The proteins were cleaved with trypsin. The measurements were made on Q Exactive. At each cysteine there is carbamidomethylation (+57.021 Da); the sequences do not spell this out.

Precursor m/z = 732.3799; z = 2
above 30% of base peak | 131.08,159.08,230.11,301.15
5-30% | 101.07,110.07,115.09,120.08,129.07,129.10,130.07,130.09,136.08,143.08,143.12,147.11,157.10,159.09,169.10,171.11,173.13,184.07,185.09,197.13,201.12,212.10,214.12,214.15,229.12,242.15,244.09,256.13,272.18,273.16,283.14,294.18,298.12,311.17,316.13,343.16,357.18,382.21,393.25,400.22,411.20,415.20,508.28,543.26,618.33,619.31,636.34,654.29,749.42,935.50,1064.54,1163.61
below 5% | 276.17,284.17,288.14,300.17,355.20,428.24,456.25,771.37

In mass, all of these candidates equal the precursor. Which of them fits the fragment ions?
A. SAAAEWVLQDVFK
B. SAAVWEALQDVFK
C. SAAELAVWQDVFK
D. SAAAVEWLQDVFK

D
The b and y ions that match come to 10 for A, 8 for B, 7 for C and 13 for D.

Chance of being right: 99%
Ion assignments: [(101.07, "imm(Q)"), (115.09, "internal AA-CO"), (120.08, "imm(F)"), (129.10, "y1-H2O"), (130.09, "y1-NH3"), (131.08, "a2"), (143.08, "internal AA"), (143.12, "internal AV-CO"), (147.11, "y1"), (159.08, "b2"), (159.09, "imm(W)"), (171.11, "internal AV"), (201.12, "internal VE-CO"), (212.10, "b3-H2O"), (214.12, "internal AAA"), (214.15, "internal LQ-CO"), (229.12, "internal VE"), (230.11, "b3"), (242.15, "internal LQ"), (244.09, "internal QD"), (272.18, "internal WL-CO"), (273.16, "a4"), (276.17, "y2-H2O"), (283.14, "b4-H2O"), (288.14, "internal EW-CO"), (294.18, "y2"), (298.12, "internal EW-H2O"), (300.17, "internal WL"), (301.15, "b4"), (316.13, "internal EW"), (343.16, "internal QDV"), (357.18, "internal LQD"), (382.21, "b5-H2O"), (393.25, "y3"), (400.22, "b5"), (415.20, "internal VEW"), (456.25, "internal LQDV"), (508.28, "y4"), (543.26, "internal WLQD"), (618.33, "y5-H2O"), (619.31, "y5-NH3"), (636.34, "y5"), (749.42, "y6"), (935.50, "y7"), (1064.54, "y8"), (1163.61, "y9")]